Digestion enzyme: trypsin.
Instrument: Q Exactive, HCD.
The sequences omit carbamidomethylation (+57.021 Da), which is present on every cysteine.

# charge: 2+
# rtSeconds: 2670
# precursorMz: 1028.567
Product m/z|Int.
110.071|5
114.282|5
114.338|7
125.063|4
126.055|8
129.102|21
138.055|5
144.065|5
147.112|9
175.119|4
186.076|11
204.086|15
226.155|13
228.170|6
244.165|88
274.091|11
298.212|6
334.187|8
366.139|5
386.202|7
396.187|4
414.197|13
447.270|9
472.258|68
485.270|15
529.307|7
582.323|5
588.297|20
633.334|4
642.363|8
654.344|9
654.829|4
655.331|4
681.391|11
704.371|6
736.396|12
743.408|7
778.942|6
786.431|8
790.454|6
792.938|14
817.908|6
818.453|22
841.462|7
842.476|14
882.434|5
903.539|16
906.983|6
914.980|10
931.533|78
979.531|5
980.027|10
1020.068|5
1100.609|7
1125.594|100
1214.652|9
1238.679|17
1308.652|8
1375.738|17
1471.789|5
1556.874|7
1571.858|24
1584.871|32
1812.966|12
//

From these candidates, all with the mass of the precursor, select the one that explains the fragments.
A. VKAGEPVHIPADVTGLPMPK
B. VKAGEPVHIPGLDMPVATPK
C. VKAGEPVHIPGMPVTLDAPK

Result: A, VKAGEPVHIPADVTGLPMPK.

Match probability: 0.99
What each peak is: 110.07 [imm H], 129.10 [y1-H2O], 147.11 [y1], 226.16 [y2-H2O], 228.17 [b2], 244.17 [y2], 334.19 [internal PVH], 386.20 [internal KAGE], 447.27 [internal PVHI], 472.26 [y4], 485.27 [b5], 582.32 [b6], 642.36 [y6], 681.39 [b7], 736.40 [b15²⁺], 743.41 [y7], 786.43 [y15²⁺], 790.45 [a8], 792.94 [b16²⁺], 818.45 [b8], 841.46 [b17²⁺], 842.48 [y8], 903.54 [a9], 906.98 [b18²⁺], 914.98 [y18²⁺], 931.53 [b9], 1125.59 [y11], 1214.65 [b12], 1238.68 [y12], 1375.74 [y13], 1471.79 [b15], 1556.87 [a16], 1571.86 [y15], 1584.87 [b16], 1812.97 [b18]